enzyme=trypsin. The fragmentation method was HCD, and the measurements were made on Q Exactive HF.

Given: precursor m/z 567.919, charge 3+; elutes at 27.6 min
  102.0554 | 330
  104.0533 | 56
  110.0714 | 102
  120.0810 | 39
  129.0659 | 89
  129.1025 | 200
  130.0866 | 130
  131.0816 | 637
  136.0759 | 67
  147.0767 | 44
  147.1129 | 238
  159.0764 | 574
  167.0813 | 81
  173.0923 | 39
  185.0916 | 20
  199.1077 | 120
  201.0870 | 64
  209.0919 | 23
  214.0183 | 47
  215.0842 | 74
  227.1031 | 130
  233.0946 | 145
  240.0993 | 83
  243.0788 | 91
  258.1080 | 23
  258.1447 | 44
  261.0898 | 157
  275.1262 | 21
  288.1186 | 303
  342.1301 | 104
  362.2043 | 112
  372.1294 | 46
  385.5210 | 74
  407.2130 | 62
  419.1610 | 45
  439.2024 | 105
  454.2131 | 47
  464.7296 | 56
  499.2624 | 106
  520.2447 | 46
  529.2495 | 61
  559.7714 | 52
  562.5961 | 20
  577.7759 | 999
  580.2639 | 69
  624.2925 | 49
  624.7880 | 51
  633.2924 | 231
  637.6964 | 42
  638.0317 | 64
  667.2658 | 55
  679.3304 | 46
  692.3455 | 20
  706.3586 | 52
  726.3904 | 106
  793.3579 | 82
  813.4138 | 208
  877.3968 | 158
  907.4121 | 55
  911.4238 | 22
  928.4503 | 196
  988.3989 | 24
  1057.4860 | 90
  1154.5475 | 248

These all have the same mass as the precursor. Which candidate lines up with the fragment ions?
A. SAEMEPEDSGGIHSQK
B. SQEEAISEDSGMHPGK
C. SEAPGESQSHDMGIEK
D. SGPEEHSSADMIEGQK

It is A, SAEMEPEDSGGIHSQK.

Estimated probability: 99%
Identified fragments:
102.06  immonium E
104.05  immonium M
110.07  immonium H
129.10  y1-H2O
130.09  y1-NH3
131.08  a2
147.11  y1
159.08  b2
173.09  y3-NH3^2
199.11  int(EP-CO)
201.09  int(AE)
209.09  int(EP-H2O)
227.10  int(EP)
233.09  int(EM-CO)
243.08  int(EM-H2O)
258.14  y2-NH3
261.09  int(EM)
288.12  b3
342.13  int(PED)
362.20  y3
407.21  y8^2
419.16  b4
464.73  y9^2
499.26  y4
520.24  y10-H2O^2
529.25  y10^2
577.78  y11^2
633.29  y12-H2O^2
726.39  y7
813.41  y8
911.42  y9-NH3
928.45  y9
1057.49  y10
1154.55  y11